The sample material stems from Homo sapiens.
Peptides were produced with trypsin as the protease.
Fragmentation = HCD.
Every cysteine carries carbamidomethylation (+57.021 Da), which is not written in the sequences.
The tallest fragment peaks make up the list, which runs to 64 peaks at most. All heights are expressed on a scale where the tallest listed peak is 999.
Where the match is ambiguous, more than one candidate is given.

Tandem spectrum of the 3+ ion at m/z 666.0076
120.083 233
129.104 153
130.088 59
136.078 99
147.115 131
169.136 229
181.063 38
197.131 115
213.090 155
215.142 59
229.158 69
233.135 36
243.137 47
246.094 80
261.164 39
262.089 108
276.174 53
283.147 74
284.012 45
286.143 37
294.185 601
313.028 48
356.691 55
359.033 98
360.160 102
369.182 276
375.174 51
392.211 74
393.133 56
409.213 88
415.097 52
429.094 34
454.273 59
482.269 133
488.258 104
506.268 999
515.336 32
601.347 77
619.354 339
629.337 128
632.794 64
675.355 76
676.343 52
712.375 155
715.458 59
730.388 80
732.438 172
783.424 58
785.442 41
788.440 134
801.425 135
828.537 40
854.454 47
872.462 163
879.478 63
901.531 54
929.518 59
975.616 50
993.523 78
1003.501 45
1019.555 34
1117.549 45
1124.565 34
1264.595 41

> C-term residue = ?
K = lysine.

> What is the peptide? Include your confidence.
PVGDLFTAAMNM(ox)ILPDFK
Confidence: 99%

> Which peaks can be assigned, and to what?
{"imm. F": 120.083, "y1-H2O+": 129.104, "y1-NH3+": 130.088, "y1+": 147.115, "a2+": 169.136, "b2+": 197.131, "int PD": 213.090, "int MN": 246.094, "int LF": 261.164, "int NM(ox)": 262.089, "y2-H2O+": 276.174, "int GDL": 286.143, "y2+": 294.185, "int PDF": 360.160, "b4+": 369.182, "int NM(ox)I": 375.174, "int MNM(ox)": 393.133, "y3+": 409.213, "a5+": 454.273, "b5+": 482.269, "y4-H2O+": 488.258, "y4+": 506.268, "y5-H2O+": 601.347, "y5+": 619.354, "b6+": 629.337, "b7-H2O+": 712.375, "b7+": 730.388, "y6+": 732.438, "b8+": 801.425, "b9-H2O+": 854.454, "b9+": 872.462, "y7+": 879.478, "y8-CH4SO+": 929.518, "y8+": 993.523, "b10+": 1003.501, "b11+": 1117.549, "y9+": 1124.565, "b12+": 1264.595}

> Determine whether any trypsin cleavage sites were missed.
Missed sites: 0.

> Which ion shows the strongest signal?
Ion y4+ is the peak at m/z 506.268: the last 4 residues (PDFK), charge 1+.

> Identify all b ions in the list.
b2, b4, b5, b6, b7, b8, b9, b10, b11 and b12.